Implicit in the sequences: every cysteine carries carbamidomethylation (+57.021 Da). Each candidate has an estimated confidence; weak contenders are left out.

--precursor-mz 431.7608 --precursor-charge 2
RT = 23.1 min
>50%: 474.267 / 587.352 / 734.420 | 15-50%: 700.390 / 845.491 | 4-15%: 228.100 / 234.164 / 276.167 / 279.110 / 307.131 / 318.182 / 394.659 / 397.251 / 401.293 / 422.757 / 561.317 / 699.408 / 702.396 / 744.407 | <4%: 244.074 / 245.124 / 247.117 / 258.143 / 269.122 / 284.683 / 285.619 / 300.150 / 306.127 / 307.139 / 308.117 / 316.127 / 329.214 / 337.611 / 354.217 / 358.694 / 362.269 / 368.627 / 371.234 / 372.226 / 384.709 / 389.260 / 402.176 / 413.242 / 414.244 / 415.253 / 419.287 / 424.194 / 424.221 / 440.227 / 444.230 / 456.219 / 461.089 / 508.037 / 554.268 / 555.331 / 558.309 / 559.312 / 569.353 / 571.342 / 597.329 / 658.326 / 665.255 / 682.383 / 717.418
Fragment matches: {"276.17": "b2", "318.18": "FIG internal", "372.23": "b3-NH3", "389.26": "b3", "413.24": "IGIE internal", "422.76": "p-H2O(2+)", "474.27": "y4", "587.35": "y5", "734.42": "y6"}
Best hit: KFIGIER
Assignment confidence: moderate
Also possible: nothing close
Observed mass: 861.507 Da

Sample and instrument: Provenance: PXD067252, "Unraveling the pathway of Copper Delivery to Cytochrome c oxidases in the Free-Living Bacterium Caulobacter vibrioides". The sample was taken from Caulobacter vibrioides NA1000. Recorded for this sample: strain: NA1000; material: whole cells. Proteins were digested with trypsin. MS used: timsTOF Pro.